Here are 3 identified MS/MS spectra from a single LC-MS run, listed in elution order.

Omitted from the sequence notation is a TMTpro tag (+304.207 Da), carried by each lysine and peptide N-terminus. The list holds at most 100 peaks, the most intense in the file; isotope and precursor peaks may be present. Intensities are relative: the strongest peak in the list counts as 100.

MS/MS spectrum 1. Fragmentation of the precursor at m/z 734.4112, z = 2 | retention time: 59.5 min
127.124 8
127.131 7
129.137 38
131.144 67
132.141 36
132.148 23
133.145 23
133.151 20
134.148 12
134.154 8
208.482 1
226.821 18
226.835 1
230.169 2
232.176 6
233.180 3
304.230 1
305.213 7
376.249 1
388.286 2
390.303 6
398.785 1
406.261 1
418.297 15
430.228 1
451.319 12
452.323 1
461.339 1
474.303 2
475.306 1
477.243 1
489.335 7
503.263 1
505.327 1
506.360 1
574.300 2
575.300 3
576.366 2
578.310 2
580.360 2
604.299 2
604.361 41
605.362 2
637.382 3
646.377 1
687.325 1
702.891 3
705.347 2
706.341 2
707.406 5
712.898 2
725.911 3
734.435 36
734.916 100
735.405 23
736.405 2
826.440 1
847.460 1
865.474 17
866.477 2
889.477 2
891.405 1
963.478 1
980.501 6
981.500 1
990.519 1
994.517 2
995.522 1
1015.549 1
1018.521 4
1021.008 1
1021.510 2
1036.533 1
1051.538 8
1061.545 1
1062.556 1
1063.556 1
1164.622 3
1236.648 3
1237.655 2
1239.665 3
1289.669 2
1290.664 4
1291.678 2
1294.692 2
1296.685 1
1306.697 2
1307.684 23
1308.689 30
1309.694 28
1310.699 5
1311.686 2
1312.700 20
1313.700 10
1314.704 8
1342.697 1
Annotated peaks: y(4) 474.303 | y(10) 1062.556 | b(1) 406.261 | b(2) 505.327 | b(3) 576.366 | b(4) 707.406 | b(6) 865.474 | b(7) 994.517 | b(6)-H2O 847.460 | cleaved tag 305.213 | reporter 127.124 | reporter 127.131 | reporter 129.137 | reporter 131.144 | reporter 132.141 | reporter 132.148 | reporter 133.145 | reporter 133.151 | reporter 134.148 | reporter 134.154 | y(4) iso1 475.306 | b(6) iso1 866.477 | b(7) iso1 995.522 | y(10) iso1 1063.556
Plausible peptides:
  TVAMTGEVSLR (prob. 90%)
PTMs: only the fixed ones | Protein: Lon protease (lon, Q6MH16)

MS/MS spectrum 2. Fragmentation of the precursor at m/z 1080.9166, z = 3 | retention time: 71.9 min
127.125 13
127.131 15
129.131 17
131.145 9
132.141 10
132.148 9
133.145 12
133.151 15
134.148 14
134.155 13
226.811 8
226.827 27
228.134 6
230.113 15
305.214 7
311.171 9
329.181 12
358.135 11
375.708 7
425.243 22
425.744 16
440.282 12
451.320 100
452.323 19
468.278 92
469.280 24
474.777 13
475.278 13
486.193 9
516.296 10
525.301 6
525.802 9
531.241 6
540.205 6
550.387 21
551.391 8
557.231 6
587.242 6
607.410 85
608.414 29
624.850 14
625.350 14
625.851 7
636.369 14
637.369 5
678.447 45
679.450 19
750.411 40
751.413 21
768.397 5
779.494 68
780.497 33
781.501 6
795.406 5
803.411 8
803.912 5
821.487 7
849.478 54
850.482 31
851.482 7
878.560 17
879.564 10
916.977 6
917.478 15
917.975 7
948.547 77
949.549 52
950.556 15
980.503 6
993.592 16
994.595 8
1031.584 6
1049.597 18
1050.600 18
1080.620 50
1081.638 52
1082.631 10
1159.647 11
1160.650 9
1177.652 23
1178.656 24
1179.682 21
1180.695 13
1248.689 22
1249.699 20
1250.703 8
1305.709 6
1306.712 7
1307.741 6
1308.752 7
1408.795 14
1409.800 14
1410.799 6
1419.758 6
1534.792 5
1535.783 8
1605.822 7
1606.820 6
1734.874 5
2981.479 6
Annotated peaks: y(1) 451.320 | y(2) 550.387 | y(3) 607.410 | y(4) 678.447 | y(5) 779.494 | y(6) 878.560 | y(7) 993.592 | y(9) 1179.682 | y(10) 1307.741 | y(11) 1408.795 | b(1) 468.278 | b(3) 636.369 | b(4) 750.411 | b(5) 849.478 | b(6) 948.547 | b(7) 1049.597 | b(8) 1177.652 | b(9) 1248.689 | b(10) 1305.709 | b(11) 1419.758 | b(12) 1534.792 | b(13) 1605.822 | b(7)-H2O 1031.584 | b(8)-H2O 1159.647 | a(1) 440.282 | a(5) 821.487 | int. QV 228.134 | int. TQ 230.113 | int. VTQ-H2O 311.171 | int. VTQ 329.181 | int. AGND 358.135 | cleaved tag 305.214 | reporter 127.125 | reporter 127.131 | reporter 129.131 | reporter 131.145 | reporter 132.141 | reporter 132.148 | reporter 133.145 | reporter 133.151 | reporter 134.148 | reporter 134.155 | y(1) iso1 452.323 | b(1) iso1 469.280 | y(2) iso1 551.391 | y(3) iso1 608.414 | b(3) iso1 637.369 | y(4) iso1 679.450 | b(4) iso1 751.413 | y(5) iso1 780.497 | y(5) iso2 781.501 | b(5) iso1 850.482 | b(5) iso2 851.482 | y(6) iso1 879.564 | b(6) iso1 949.549 | b(6) iso2 950.556 | y(7) iso1 994.595 | b(7) iso1 1050.600 | b(8)-H2O iso1 1160.650 | b(8) iso1 1178.656 | y(9) iso1 1180.695 | b(9) iso1 1249.699 | b(9) iso2 1250.703 | b(10) iso1 1306.712 | y(10) iso1 1308.752 | y(11) iso1 1409.800 | y(11) iso2 1410.799 | b(12) iso1 1535.783 | b(13) iso1 1606.820
Plausible peptides:
  YPANVVTQAGNDAQVTQVSDVTAGVK (prob. 99%)
PTMs: only the fixed ones | Protein: EF-hand domain-containing protein (Bd2723, Q6MJP7)

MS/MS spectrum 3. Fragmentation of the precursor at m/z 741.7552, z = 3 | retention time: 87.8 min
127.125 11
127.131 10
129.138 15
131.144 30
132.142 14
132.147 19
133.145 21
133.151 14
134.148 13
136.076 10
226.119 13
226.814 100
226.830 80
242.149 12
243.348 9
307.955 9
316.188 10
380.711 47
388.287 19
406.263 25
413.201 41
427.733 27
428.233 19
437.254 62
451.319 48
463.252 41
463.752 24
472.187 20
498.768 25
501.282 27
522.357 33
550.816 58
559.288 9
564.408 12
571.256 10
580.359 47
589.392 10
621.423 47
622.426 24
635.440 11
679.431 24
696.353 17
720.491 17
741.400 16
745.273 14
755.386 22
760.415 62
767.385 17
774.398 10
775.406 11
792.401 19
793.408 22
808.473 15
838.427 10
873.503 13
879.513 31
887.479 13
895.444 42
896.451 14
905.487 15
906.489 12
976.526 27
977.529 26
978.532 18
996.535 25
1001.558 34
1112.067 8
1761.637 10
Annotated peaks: y(1) 451.319 | y(2) 580.359 | y(3) 679.431 | y(4) 808.473 | y(5) 879.513 | b(1) 406.263 | b(4) 760.415 | b(5) 873.503 | b(6) 1001.558 | reporter 127.125 | reporter 127.131 | reporter 129.138 | reporter 131.144 | reporter 132.142 | reporter 132.147 | reporter 133.145 | reporter 133.151 | reporter 134.148
Plausible peptides:
  TPQELQVMIAEVEK (prob. 99%)
PTMs: only the fixed ones | Protein: Protein translocase subunit SecD (secD, Q6MKZ2)

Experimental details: The sample under study is from Bdellovibrio bacteriovorus HD100. Sample conditions: strain: HD100 and K-12 MG1655; material: cell pellet; genotype: wild type; medium: Ca/HEPES buffer. The digestion used trypsin. For these measurements the instrument was Orbitrap Fusion Lumos.